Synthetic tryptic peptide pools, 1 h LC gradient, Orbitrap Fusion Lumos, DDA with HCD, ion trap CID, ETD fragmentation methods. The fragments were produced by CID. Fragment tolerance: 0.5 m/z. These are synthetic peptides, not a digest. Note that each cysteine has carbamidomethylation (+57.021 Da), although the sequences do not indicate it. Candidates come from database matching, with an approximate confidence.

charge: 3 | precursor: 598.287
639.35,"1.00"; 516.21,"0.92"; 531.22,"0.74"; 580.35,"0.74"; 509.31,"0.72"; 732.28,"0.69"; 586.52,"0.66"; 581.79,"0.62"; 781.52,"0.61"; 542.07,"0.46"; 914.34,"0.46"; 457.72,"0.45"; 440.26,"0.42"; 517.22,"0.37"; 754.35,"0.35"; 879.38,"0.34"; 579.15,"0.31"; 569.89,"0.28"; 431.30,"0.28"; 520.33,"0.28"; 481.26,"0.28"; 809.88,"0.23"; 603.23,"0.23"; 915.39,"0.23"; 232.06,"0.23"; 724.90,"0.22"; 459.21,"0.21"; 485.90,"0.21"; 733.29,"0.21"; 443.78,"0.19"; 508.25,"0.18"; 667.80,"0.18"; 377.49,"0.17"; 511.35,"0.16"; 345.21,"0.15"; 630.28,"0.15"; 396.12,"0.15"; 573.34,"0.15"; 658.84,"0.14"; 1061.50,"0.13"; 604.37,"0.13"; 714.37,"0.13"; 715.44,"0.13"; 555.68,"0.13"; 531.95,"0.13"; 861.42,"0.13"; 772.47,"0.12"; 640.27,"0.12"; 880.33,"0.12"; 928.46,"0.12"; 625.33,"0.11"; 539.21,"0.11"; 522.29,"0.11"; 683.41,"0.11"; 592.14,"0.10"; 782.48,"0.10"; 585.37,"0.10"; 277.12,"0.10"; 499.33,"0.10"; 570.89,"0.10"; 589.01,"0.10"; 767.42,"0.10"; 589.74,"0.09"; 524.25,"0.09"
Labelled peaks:
232.06	y2 +GR
345.21	y3 +L
459.21	y4 +N
516.21	y5 +G
603.23	y6 +S
732.28	y7 +E
879.38	y8 +F
440.26	y8 2+
520.33	y9 2+ +C
555.68	y10 2+ +A
683.41	b6
754.35	b7 +A
914.34	b8 +C
457.72	b8 2+
1061.50	b9 +F
531.22	b9 2+
639.35	b11 2+ +ES
667.80	b12 2+ +G
724.90	b13 2+ +N
781.52	b14 2+ +L
809.88	b15 2+ +G
522.29	b9-H2O 2+
630.28	b11-H2O 2+
658.84	b12-H2O 2+
772.47	b14-H2O 2+
517.22	y5 13C
733.29	y7 13C
880.33	y8 13C
915.39	b8 13C
Putative IDs:
1. GHLIFDACFESGNLGR | 99%
Modifications: only the fixed ones
Matched intensity: 56%
Bonds covered: 10 of 15
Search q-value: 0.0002